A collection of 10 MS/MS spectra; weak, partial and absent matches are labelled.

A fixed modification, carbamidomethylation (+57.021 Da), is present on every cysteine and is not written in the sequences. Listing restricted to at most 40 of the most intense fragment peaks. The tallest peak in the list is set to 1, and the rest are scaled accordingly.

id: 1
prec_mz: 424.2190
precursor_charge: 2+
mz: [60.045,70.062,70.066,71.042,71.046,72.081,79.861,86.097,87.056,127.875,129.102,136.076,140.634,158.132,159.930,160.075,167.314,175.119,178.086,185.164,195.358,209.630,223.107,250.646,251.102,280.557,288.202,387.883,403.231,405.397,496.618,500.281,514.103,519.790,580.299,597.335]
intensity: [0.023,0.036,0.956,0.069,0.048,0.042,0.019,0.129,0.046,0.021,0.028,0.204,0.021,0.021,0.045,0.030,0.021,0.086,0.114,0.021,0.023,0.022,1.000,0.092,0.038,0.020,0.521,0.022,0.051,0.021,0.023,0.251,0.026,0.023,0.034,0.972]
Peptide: SYPPDLR
Conf.: secure
Precursor error: -0.1 ppm
Bond coverage: 5 of 6
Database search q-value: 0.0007
Neutral mass: 846.423 Da
Assigned peaks:
- 223.107: a2
- 597.335: y5
- 70.066: immonium P
- 288.202: y2
- 500.281: y4
- 136.076: immonium Y
- 86.097: immonium L/I
- 250.646: y4²⁺
- 175.119: y1
- 403.231: y3
- 251.102: b2
- 60.045: a1

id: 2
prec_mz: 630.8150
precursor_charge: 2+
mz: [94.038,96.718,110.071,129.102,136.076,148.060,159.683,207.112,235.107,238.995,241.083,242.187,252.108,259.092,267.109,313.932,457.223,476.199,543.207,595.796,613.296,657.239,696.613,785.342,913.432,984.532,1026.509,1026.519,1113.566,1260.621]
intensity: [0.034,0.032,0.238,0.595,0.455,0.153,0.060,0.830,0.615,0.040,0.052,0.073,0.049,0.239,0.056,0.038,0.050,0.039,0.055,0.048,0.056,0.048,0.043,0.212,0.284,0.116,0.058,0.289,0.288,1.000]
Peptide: FSRDLSTYSGK
Conf.: uncertain
Neutral mass: 1259.615 Da
Assigned peaks:
- 1260.621: parent
- 207.112: a2
- 235.107: b2
- 129.102: y1-H2O
- 136.076: immonium Y
- 1026.519: y9
- 1113.566: y10

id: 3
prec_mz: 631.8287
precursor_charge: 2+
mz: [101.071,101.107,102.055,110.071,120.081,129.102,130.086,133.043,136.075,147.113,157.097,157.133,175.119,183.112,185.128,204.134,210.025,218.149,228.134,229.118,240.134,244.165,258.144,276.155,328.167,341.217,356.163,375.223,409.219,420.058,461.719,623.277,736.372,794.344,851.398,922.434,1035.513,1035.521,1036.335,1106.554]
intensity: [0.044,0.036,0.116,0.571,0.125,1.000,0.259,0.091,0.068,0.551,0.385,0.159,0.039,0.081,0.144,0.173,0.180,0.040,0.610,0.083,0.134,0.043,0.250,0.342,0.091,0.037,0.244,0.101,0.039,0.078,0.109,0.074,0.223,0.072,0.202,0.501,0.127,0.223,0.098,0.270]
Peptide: GVALADFNRDGK
Conf.: secure
Precursor error: +1.1 ppm
Bond coverage: 7 of 11
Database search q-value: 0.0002
Neutral mass: 1261.643 Da
Assigned peaks:
- 129.102: a2
- 228.134: b3
- 147.113: y1
- 922.434: y8
- 157.097: b2
- 1106.554: y10
- 130.086: y1-NH3
- 736.372: y6
- 1035.521: y9
- 851.398: y7
- 204.134: y2
- 157.133: int(AL-CO)
- 185.128: int(AL)
- 120.081: immonium F
- 461.719: y8²⁺
- 341.217: b4
- 101.107: immonium K

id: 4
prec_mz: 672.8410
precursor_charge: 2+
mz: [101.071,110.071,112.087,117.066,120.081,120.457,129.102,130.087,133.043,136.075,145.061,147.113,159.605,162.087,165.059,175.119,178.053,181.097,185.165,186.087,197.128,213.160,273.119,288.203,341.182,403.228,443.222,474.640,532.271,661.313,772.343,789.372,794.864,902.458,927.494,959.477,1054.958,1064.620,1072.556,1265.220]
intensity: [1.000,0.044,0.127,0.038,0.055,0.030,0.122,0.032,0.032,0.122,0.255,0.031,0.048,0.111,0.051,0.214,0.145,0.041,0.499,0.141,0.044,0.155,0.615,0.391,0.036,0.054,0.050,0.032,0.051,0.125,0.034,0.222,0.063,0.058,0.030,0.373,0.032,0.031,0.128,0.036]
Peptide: SGQLGIQEEDLR
Conf.: secure
Precursor error: -0.5 ppm
Bond coverage: 10 of 11
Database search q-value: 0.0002
Neutral mass: 1343.667 Da
Assigned peaks:
- 101.071: immonium Q
- 273.119: b3
- 288.203: y2
- 959.477: y8
- 145.061: b2
- 789.372: y6
- 175.119: y1
- 186.087: int(GQ)
- 1072.556: y9
- 112.087: immonium R-NH3
- 661.313: y5
- 902.458: y7
- 403.228: y3
- 532.271: y4
- 443.222: b5
- 117.066: a2
- 772.343: y6-NH3

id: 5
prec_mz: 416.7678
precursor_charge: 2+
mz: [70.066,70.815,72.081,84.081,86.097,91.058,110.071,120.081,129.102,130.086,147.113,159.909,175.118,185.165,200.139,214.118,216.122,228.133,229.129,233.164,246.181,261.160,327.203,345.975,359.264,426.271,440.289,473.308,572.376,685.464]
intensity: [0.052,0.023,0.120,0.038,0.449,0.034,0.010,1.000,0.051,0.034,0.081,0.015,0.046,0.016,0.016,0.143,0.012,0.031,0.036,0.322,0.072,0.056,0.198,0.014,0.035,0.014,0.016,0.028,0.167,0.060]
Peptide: FLVNLVK
Conf.: probable
Precursor error: -0.9 ppm
Bond coverage: 6 of 6
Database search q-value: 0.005
Neutral mass: 831.521 Da
Assigned peaks:
- 120.081: immonium F
- 86.097: immonium L/I
- 233.164: a2
- 327.203: int(LVN)
- 572.376: y5
- 214.118: int(VN)
- 72.081: immonium V
- 147.113: y1
- 246.181: y2
- 685.464: y6
- 261.160: b2
- 129.102: y1-H2O
- 84.081: immonium K-NH3
- 359.264: y3
- 130.086: y1-NH3
- 228.133: int(NL)
- 473.308: y4
- 200.139: int(NL-CO)
- 440.289: int(LVNL)
- 426.271: int(VNLV)

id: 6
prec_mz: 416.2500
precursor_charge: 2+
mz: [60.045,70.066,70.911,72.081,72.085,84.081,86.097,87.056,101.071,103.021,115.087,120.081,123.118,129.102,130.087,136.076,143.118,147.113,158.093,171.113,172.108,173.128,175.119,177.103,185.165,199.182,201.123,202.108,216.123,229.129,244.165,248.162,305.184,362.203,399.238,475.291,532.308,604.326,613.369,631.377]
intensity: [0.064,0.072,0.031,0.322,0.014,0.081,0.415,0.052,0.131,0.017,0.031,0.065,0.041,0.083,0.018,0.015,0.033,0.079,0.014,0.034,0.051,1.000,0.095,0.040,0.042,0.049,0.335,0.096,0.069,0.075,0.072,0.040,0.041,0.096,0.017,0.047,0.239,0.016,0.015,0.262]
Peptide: SLVGLGGTK
Conf.: secure
Precursor error: -0.9 ppm
Bond coverage: 7 of 8
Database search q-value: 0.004
Neutral mass: 830.485 Da
Assigned peaks:
- 173.128: a2
- 86.097: immonium L/I
- 201.123: b2
- 72.081: immonium V
- 631.377: y7
- 532.308: y6
- 362.203: y4
- 129.102: y1-H2O
- 84.081: immonium K-NH3
- 147.113: y1
- 60.045: a1
- 475.291: y5
- 305.184: y3
- 248.162: y2
- 171.113: int(GL)
- 143.118: int(GL-CO)
- 130.087: y1-NH3
- 613.369: y7-H2O

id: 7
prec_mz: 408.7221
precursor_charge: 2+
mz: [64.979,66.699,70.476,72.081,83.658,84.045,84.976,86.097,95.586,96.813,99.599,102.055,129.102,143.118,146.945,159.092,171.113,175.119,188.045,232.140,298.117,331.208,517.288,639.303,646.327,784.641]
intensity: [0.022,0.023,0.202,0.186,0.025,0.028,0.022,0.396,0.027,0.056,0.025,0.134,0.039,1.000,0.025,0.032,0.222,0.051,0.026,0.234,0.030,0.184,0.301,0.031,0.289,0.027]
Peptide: GLEWVGR
Conf.: probable
Precursor error: +0.8 ppm
Bond coverage: 5 of 6
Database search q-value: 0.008
Neutral mass: 815.430 Da
Assigned peaks:
- 143.118: a2
- 86.097: immonium L/I
- 517.288: y4
- 646.327: y5
- 232.140: y2
- 171.113: b2
- 72.081: immonium V
- 331.208: y3
- 102.055: immonium E
- 175.119: y1
- 159.092: immonium W
- 84.045: immonium E-H2O

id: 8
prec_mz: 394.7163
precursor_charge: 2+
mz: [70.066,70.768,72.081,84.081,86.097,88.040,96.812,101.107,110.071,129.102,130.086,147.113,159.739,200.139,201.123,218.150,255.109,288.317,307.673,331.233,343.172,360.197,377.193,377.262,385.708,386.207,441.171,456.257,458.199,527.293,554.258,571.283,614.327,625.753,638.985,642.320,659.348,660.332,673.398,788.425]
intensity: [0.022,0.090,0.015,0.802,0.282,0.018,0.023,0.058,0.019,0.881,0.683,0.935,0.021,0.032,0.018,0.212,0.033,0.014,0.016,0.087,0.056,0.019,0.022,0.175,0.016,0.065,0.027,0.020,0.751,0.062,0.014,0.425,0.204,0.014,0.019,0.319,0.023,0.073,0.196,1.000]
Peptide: KQNEAAK
Conf.: outside chance
Could also be: DRAIGEK - outside chance
Neutral mass: 787.418 Da
Assigned peaks under the best match:
- 788.425: parent
- 147.113: y1
- 129.102: y1-H2O
- 84.081: immonium K-NH3
- 130.086: y1-NH3
- 571.283: b5
- 642.320: b6
- 218.150: y2
- 614.327: a6
- 660.332: y6
- 386.207: parent-NH3²⁺
- 101.107: a1
- 200.139: y2-H2O
- 201.123: y2-NH3
- 385.708: parent-H2O²⁺
- 554.258: b5-NH3

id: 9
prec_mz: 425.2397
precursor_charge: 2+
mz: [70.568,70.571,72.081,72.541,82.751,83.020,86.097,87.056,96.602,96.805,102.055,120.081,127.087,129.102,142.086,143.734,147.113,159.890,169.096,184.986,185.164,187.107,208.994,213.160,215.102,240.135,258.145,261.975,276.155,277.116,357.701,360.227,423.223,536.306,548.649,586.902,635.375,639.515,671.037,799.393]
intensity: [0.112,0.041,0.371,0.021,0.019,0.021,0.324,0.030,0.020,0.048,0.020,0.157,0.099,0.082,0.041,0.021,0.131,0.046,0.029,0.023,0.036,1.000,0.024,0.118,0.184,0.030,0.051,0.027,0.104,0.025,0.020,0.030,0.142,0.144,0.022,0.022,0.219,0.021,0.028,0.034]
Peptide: DVVLFEK
Conf.: probable
Precursor error: +0.6 ppm
Bond coverage: 5 of 6
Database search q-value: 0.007
Neutral mass: 848.465 Da
Assigned peaks:
- 187.107: a2
- 72.081: immonium V
- 86.097: immonium L/I
- 635.375: y5
- 215.102: b2
- 120.081: immonium F
- 536.306: y4
- 423.223: y3
- 147.113: y1
- 213.160: int(VL)
- 276.155: y2
- 129.102: y1-H2O
- 258.145: y2-H2O
- 185.164: int(VL-CO)
- 360.227: int(VLF)
- 277.116: int(FE)
- 102.055: immonium E

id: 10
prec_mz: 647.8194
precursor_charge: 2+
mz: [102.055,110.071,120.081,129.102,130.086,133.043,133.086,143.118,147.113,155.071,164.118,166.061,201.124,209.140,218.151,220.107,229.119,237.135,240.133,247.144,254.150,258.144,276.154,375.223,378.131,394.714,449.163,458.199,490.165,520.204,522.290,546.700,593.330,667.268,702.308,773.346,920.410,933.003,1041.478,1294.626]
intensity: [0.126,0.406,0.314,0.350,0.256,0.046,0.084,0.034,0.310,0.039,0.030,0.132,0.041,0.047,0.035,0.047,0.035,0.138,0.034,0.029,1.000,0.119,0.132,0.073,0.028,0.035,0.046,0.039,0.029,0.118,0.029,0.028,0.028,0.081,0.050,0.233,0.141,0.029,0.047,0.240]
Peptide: not identified
Neutral mass: 1293.624 Da

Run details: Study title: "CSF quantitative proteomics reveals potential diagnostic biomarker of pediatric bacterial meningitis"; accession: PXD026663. Sample organism: Homo sapiens. Label-free proteomics of cerebrospinal fluid from children with bacterial meningitis, viral meningitis and non-infected hospital controls. The aim is to find proteins that distinguish bacterial meningitis from the other groups as diagnostic biomarkers. Enzymatic digestion was performed using trypsin. Instrument for these spectra: Q Exactive. The peak lists were processed by MaxQuant, which moves fragments of known charge to their 1+ m/z.